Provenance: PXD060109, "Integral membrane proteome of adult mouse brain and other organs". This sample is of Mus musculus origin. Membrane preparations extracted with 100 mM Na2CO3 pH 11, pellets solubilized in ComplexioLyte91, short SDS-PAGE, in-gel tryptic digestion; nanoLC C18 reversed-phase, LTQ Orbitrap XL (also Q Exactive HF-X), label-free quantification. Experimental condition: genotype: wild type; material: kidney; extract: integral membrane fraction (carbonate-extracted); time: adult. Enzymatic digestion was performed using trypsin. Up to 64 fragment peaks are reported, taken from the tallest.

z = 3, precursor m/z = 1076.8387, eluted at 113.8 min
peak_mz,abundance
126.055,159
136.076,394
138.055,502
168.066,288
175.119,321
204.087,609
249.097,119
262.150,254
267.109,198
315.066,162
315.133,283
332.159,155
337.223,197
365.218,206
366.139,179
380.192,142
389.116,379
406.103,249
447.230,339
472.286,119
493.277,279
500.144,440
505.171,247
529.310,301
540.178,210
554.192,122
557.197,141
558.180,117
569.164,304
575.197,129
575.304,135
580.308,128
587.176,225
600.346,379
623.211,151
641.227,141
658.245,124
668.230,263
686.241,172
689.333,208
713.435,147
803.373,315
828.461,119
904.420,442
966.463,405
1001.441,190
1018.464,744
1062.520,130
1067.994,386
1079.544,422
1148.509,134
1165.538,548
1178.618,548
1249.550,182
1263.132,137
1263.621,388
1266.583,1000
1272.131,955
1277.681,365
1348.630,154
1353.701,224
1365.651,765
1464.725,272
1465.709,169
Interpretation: YC[+47.9847]GQSVPGPIQSGSNQLVVTFNTNNQGQSR
Chance of being right: 85%
Elemental formula: C133H210N42O50S; Error: +1.3 ppm; Bonds covered: 15 of 29; Source protein: Cubilin (Cubn, Q9JLB4); Protein's organism: Mus musculus
Fragment matches:
ion	m/z
y11	1266.583
y24^2	1272.131
y12	1365.651
y9	1018.464
y10	1165.538
y8	904.420
b4	500.144
Imm-Y	136.076
y24-17^2	1263.621
y4	447.230
y1	175.119
y7	803.373
b5-18	569.164
internal PGPIQ	493.277
y13	1464.725
b6-18	668.230
y2	262.150
b5	587.176
y6	689.333
internal PGPI	365.218
y9-17	1001.441
y11-17	1249.550
b6	686.241
b2	315.066
y12-17	1348.630
y24-18^2	1263.132
y10-17	1148.509
internal PGPIQS	580.308
a6	658.245